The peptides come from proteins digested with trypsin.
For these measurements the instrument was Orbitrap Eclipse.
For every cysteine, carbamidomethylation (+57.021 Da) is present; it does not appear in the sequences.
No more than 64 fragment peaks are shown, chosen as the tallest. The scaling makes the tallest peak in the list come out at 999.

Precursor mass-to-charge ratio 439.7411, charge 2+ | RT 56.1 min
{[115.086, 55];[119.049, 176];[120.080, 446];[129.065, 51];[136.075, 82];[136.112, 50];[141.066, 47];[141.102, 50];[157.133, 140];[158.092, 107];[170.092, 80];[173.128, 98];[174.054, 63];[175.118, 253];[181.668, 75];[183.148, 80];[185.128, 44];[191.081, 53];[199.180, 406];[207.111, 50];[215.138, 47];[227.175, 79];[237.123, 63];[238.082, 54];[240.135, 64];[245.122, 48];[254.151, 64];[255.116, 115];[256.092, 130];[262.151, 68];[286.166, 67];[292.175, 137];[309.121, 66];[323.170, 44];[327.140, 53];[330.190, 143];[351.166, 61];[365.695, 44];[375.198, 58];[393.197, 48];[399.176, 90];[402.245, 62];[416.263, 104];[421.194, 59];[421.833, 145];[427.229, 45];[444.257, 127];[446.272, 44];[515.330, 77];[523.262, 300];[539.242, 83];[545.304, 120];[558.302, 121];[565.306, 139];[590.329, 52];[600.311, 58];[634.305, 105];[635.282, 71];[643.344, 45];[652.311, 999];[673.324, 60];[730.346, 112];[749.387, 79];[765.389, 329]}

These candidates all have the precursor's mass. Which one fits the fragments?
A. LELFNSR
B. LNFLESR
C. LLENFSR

Best fit: C
Series b and y, matched ions: 4 for A, 4 for B and 6 for C.

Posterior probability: 99%
Labelled peaks: 120.08 (imm(F)), 158.09 (y1-NH3), 175.12 (y1), 199.18 (a2), 227.18 (b2), 245.12 (y2-NH3), 262.15 (y2), 523.26 (y4), 635.28 (y5-NH3), 652.31 (y5), 765.39 (y6)
Likely interfering peptide: FGDNPATR, 2+, precursor 439.21. Ions: 444.26 (y4), 558.30 (y5), 673.32 (y6), 730.35 (y7)